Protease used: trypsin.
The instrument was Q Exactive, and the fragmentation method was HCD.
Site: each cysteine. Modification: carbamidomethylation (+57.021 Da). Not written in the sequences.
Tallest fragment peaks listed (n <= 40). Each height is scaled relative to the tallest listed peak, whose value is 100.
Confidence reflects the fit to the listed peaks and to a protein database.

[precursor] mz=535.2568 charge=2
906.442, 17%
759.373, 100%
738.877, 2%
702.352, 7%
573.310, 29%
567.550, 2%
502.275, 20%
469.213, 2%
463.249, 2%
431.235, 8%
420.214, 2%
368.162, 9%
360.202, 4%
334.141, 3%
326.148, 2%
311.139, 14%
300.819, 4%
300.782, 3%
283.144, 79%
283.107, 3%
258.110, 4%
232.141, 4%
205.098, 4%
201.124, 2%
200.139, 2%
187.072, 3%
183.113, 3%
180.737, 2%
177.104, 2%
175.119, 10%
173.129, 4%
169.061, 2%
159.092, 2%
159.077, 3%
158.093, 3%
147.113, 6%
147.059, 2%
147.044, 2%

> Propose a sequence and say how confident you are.
YFGEAAAQGR (99%)

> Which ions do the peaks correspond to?
y1 175.119
y2 232.141
y3 360.202
y4 431.235
y5 502.275
y6 573.310
y7 702.352
y8 759.373
y9 906.442
b2 311.139
b3 368.162
y1-NH3 158.093
a2 283.144
int. GE-CO 159.077
int. GE-H2O 169.061
int. FG-CO 177.104
int. GE 187.072
int. FG 205.098
int. GEA 258.110
int. FGE 334.141

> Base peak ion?
The signal at m/z 759.373 is annotated y8: the last 8 residues (GEAAAQGR), charge 1+.

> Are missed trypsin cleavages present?
There are none.